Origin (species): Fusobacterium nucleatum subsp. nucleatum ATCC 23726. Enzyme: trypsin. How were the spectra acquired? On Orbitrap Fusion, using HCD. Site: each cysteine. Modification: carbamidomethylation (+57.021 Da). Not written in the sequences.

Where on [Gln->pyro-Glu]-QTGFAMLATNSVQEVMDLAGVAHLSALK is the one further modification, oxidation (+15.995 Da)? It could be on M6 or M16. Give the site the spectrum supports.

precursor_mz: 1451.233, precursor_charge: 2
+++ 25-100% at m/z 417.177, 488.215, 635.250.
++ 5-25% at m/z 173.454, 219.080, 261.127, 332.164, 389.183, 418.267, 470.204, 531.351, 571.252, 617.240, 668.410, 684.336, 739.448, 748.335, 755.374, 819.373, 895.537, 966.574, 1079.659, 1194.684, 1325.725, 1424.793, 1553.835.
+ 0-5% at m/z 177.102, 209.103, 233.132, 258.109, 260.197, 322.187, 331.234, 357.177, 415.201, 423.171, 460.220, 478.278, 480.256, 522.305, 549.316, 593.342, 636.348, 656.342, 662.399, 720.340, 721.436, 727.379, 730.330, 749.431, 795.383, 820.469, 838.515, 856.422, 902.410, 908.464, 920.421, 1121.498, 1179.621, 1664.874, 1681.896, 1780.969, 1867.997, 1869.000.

The site that agrees with b6 at 635.250, b7 at 748.335 and y13 at 1325.725 is M6 and not M16. The peptide is [Gln->pyro-Glu]-QTGFAM[Oxidation]LATNSVQEVMDLAGVAHLSALK, with the modification on M6.

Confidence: confident, 99%
What each peak is:
  488.22 b5
  635.25 b6
  417.18 b4
  389.18 a4
  748.34 b7
  739.45 y7
  895.54 y9
  668.41 y6
  571.25 b6-64
  1079.66 y11
  966.57 y10
  418.27 y4
  1325.73 y13
  819.37 b8
  531.35 y5
  684.34 b7-64
  755.37 b8-64
  332.16 int. AM[Oxidation]L
  1194.68 y12
  617.24 b6-18
  219.08 int. AM[Oxidation]
  261.13 int. M[Oxidation]L
  1424.79 y14
  470.20 b5-18
  1553.84 y15
  720.34 a7
  1664.87 y16-17
  460.22 a5
  1681.90 y16
  233.13 int. M[Oxidation]L-28
  357.18 int. VQE
  920.42 b9
  838.52 y8
  1869.00 y18 isotope
  260.20 y2
  1121.50 b11
  331.23 y3
  1868.00 y18
  902.41 b9-18
  730.33 b7-18
  1780.97 y17
  856.42 b9-64
  423.17 int. GFAM[Oxidation]
  258.11 int. QE
  721.44 y7-18
  322.19 int. AHL
  209.10 int. AH